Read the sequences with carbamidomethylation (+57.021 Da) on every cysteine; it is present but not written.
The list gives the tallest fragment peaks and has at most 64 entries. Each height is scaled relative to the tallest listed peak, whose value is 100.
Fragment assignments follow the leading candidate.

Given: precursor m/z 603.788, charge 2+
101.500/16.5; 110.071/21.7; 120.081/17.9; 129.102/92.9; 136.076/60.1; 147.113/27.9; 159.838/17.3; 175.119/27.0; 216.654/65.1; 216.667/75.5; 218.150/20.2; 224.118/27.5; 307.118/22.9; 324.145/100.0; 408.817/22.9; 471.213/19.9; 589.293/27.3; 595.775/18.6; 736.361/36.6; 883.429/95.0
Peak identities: H immonium 110.071; F immonium 120.081; y1-H2O 129.102; y1 147.113; y2 218.150; b2 324.145; b3 471.213; y6 589.293; y7 736.361; y8 883.429
Potential peptides:
1. WHFFAGNEAK (almost certain)
PTMs: none | Calculated mass: 1205.5618 Da | Matched intensity: 57% | Cleavages seen: 5 of 9 | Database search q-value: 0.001 | Protein: Peptidase M23B (NAMH_1549, B9L6F0) | Protein positions: 110-119 | Residues whose order the peaks leave open: W1-H2, A5-E8

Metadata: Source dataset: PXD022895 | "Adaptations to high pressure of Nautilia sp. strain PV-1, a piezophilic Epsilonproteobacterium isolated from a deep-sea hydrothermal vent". The specimen is from Nautilia sp. PV-1. The study examines how hydrostatic pressure affects protein expression in a piezophilic, thermophilic, chemolithoautotrophic deep-sea vent bacterium. Cells were grown in a high-pressure continuous culture at high pressure (20 MPa) and low pressure, and in low-pressure batch culture, and compared by label-free spectral-counting proteomics with two biological and two technical replicates. Recorded for this sample: strain: PV-1; material: cells; genome: NZ_CP026530. Proteolysis was carried out with trypsin. MS/MS acquired on Q Exactive HF.